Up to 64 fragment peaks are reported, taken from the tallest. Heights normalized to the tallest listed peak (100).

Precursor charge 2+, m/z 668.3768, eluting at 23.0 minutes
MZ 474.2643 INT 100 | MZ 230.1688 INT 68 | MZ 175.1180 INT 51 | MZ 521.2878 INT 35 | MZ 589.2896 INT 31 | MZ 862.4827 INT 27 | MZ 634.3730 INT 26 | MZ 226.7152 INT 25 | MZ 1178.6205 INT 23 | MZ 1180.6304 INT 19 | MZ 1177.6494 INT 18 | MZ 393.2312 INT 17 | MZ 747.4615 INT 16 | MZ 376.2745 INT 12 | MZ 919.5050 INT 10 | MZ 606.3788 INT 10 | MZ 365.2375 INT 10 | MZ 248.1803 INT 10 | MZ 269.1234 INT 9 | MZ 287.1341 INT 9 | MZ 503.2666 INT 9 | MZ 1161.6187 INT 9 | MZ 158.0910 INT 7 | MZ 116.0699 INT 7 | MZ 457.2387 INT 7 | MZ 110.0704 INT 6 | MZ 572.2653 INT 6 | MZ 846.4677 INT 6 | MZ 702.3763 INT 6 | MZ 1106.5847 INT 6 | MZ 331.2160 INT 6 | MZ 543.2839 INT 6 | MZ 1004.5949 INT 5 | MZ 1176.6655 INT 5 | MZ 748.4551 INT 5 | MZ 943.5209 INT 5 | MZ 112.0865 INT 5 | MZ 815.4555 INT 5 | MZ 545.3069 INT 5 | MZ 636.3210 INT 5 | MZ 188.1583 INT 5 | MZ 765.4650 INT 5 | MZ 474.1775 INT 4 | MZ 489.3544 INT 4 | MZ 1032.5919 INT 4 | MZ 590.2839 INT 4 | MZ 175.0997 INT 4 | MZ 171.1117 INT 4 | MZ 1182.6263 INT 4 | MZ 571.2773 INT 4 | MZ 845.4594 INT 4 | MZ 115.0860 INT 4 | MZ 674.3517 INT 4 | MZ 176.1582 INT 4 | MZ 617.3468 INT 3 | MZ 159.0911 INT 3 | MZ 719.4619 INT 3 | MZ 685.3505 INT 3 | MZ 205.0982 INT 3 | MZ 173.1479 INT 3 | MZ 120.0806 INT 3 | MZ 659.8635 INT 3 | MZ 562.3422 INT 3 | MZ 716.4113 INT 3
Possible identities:
1. (tmt)-YQIIN(deam)GLER | very strong
Calculated mass: 1334.7397 Da
Share of listed intensity explained: 69%
Cleavages seen: 8 of 8
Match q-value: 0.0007
Precursor neutral mass: 1334.739 Da
Order not fixed by the main ion series: none
Ions assigned: {"474.2643": "y4", "230.1688": "cleaved tag", "175.1180": "y1", "521.2878": "b2", "589.2896": "y5", "862.4827": "b5", "634.3730": "b3", "393.2312": "b1", "747.4615": "b4", "919.5050": "b6", "606.3788": "a3", "365.2375": "a1", "287.1341": "y2-NH3", "1161.6187": "b8", "158.0910": "y1-NH3", "457.2387": "y4-NH3", "572.2653": "y5-NH3", "702.3763": "y6", "1004.5949": "a7", "748.4551": "b4 iso1", "943.5209": "y8", "112.0865": "R-NH3 immonium", "815.4555": "y7", "1032.5919": "b7", "590.2839": "y5 iso1", "171.1117": "int GL", "571.2773": "y5-H2O", "845.4594": "b5-NH3", "617.3468": "b3-NH3", "719.4619": "a4", "685.3505": "y6-NH3", "659.8635": "precursor-NH3 2+"}

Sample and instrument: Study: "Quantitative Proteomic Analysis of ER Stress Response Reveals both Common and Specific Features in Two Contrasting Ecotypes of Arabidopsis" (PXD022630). Sampled organism(s): Arabidopsis thaliana. The sample: material: whole seedlings. The protease used was trypsin. Which instrument and fragmentation? Q Exactive and HCD.